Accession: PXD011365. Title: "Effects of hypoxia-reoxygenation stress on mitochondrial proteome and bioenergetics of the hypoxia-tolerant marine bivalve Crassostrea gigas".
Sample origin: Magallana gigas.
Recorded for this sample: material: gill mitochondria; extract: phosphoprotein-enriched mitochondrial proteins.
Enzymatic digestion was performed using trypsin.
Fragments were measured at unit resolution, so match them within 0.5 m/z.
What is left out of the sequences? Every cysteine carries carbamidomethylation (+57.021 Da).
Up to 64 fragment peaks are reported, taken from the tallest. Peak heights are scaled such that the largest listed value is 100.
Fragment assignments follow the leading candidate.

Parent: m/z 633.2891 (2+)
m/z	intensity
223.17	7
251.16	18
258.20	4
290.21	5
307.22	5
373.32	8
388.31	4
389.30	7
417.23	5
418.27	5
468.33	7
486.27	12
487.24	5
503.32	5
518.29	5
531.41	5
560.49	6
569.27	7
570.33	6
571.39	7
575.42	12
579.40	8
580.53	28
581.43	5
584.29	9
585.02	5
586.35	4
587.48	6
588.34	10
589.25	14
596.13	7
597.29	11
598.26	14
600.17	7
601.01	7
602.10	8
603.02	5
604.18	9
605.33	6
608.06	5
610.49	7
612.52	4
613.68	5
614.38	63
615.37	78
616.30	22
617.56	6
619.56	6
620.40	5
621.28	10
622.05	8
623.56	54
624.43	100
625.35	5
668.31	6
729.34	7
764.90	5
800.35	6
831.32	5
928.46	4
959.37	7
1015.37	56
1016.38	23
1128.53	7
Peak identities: 307.22 [y2]; 598.26 [y4]; 729.34 [y5]; 800.35 [y6]; 928.46 [y7]; 1015.37 [y8]; 1128.53 [y9]; 251.16 [b2]; 668.31 [b6]; 831.32 [b7]; 959.37 [b8]; 417.23 [y3-18]; 223.17 [a2]; 624.43 [prec-18^2]; 1016.38 [y8 iso1]
Best hit: HLSQAMYQCK (near certain)
Chemical formula: C53H84N16O16S2 | Precursor error: -4.4 ppm | Bond coverage: 8 of 9 | Residues the ladder does not order: C9-K10